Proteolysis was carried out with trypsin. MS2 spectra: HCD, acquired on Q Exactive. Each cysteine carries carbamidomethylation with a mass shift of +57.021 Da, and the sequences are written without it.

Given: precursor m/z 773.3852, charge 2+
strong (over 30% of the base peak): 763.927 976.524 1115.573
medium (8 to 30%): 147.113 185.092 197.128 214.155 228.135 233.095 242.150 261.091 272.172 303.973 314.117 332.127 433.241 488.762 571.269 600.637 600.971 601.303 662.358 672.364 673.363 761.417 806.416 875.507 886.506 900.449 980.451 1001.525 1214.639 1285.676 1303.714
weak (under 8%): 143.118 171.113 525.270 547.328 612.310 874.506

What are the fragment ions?
y2 = 272.172 | y6 = 672.364 | y8 = 886.506 | y9 = 1001.525 | y10 = 1115.573 | y11 = 1214.639 | y12 = 1285.676 | b2 = 261.091 | b3 = 332.127 | b3-H2O = 314.117 | a2 = 233.095

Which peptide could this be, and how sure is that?
EMAVNDLTEASIPR
Confidence: very strong, 99%
Not ruled out: n/a

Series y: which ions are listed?
y2, y6, y8, y9, y10, y11 and y12.

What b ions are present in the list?
b2 and b3.